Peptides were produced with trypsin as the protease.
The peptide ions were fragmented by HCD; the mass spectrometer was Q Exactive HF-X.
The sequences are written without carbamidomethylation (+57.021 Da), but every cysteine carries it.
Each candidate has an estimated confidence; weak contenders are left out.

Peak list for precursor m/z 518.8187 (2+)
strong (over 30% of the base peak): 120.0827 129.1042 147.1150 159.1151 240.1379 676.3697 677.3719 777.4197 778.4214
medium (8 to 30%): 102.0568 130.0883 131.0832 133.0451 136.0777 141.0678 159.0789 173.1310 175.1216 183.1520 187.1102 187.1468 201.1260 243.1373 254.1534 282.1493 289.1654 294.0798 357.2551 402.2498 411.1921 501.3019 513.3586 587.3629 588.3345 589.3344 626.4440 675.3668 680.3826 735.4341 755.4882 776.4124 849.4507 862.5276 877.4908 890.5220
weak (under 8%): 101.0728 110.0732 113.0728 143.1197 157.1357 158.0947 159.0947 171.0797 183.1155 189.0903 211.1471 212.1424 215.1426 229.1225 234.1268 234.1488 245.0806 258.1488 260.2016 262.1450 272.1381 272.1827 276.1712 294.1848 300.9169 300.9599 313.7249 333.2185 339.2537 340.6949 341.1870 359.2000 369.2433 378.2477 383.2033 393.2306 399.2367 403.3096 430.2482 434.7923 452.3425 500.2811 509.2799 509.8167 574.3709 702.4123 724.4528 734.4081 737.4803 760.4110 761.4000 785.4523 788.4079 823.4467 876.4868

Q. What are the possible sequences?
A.
1. (pyro)-QGIELRPIK: firm, 99%

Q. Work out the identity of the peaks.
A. Imm-Q at 101.0728, Imm-E at 102.0568, y1-H2O+ at 129.1042, y1-NH3+ at 130.0883, a2+ at 141.0678, y1+ at 147.1150, a3+ at 254.1534, y2+ at 260.2016, b3+ at 282.1493, y5++ at 313.7249, b6++ at 340.6949, y3+ at 357.2551, y6-H2O++ at 369.2433, y6++ at 378.2477, b4+ at 411.1921, y7++ at 434.7923, parent-H2O++ at 509.8167, y4+ at 513.3586, y5+ at 626.4440, b6+ at 680.3826, y6-H2O+ at 737.4803, y6+ at 755.4882, b7-NH3+ at 760.4110, a8+ at 862.5276, b8+ at 890.5220
Probable second peptide in the scan: GTVTSWLNR (2+, m/z 517.28): b2+ at 159.0789, y1+ at 175.1216, b3+ at 258.1488, y2+ at 289.1654, b4+ at 359.2000, y3+ at 402.2498, y4+ at 588.3345, y5+ at 675.3668, y6+ at 776.4124